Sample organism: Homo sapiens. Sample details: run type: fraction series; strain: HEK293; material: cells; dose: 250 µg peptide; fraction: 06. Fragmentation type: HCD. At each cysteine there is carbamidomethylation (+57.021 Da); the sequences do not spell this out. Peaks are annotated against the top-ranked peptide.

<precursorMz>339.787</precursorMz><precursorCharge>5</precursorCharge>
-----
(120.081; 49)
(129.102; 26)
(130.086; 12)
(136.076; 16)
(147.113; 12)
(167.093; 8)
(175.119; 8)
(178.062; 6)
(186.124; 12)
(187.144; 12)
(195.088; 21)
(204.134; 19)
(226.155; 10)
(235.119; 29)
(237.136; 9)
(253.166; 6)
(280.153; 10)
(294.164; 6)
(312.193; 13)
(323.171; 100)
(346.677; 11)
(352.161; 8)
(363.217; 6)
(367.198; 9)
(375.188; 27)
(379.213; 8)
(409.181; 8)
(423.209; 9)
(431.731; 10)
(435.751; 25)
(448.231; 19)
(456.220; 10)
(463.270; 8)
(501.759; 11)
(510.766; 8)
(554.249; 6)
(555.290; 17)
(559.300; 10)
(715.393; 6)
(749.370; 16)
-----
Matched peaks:
y1 +K	147.11
y2 +G	204.13
y4 +DH	456.22
y5 +V	555.29
y6^2+ +H	346.68
y7 +G	749.37
y7^2+	375.19
y8^2+ +I	431.73
y10^2+ +GT	510.77
b2 +KP	226.16
b3 +H	363.22
y1-H2O	129.10
y1-NH3	130.09
y2-H2O	186.12
y10-H2O^2+	501.76
b5-NH3	559.30
b5-NH3^2+	280.15
b7-NH3	715.39
internal HVD	352.16
internal GHVD	409.18
internal PHVN	448.23
Ranking:
* KPHVNVGTIGHVDHGK (prob. 99%)
Mods: none | Elemental formula: C74H119N25O21 | Theoretical neutral mass: 1693.9012 Da | Source protein: Elongation factor Tu, mitochondrial (TUFM, P49411) | Position in protein: 58-73 | Protein's organism: Homo sapiens | Residues whose order the peaks leave open: K1-P2, V4-V6, G7-T8, D13-H14